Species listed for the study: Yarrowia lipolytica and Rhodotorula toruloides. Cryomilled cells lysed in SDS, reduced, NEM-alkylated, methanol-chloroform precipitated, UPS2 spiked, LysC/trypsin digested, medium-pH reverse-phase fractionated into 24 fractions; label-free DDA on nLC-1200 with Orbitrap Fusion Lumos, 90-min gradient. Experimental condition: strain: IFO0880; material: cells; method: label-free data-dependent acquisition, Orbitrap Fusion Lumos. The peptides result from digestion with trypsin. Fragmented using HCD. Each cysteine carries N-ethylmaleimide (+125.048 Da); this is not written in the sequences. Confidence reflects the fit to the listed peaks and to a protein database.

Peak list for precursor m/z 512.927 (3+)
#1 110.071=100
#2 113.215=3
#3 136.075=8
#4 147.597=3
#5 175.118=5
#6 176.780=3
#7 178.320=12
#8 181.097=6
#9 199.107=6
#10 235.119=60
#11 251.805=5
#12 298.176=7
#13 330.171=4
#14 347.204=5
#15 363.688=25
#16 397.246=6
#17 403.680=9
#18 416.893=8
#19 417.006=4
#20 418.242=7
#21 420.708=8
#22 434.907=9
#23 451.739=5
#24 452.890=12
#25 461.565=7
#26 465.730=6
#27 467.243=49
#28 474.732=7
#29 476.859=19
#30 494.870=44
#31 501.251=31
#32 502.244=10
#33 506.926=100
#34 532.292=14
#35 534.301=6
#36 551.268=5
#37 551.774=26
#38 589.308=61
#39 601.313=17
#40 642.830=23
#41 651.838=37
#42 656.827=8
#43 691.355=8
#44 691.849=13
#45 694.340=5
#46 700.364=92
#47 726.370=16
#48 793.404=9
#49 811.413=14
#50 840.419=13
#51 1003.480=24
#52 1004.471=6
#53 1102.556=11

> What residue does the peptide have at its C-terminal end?
Arginine, symbol R.

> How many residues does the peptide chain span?
Peptide length = 14 residues.

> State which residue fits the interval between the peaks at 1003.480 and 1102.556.
The gap equals 99.076 and corresponds to valine (V), which has a residue mass of 99.068.

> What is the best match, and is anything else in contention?
HPTVVYNHGNAATR
Reliability: 0.99

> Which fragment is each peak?
y1 at 175.118; y3 at 347.204; y4 at 418.242; y5 at 532.292; y6 at 589.308; y7 at 726.370; y7²⁺ at 363.688; y8 at 840.419; y8²⁺ at 420.708; y9 at 1003.480; y9²⁺ at 502.244; y10 at 1102.556; y10²⁺ at 551.774; y11²⁺ at 601.313; y12²⁺ at 651.838; y13²⁺ at 700.364; y13³⁺ at 467.243; b2 at 235.119; b5 at 534.301; b7 at 811.413; b8²⁺ at 474.732; y3-NH3 at 330.171; y12-H2O²⁺ at 642.830; y13-H2O²⁺ at 691.355; y13-NH3²⁺ at 691.849; b7-H2O at 793.404; b8-H2O²⁺ at 465.730; b10-H2O²⁺ at 551.268; precursor-H2O³⁺ at 506.926; internal PT-H2O at 181.097; internal PT at 199.107; internal PTV at 298.176; internal PTVV at 397.246; imm. H at 110.071; imm. Y at 136.075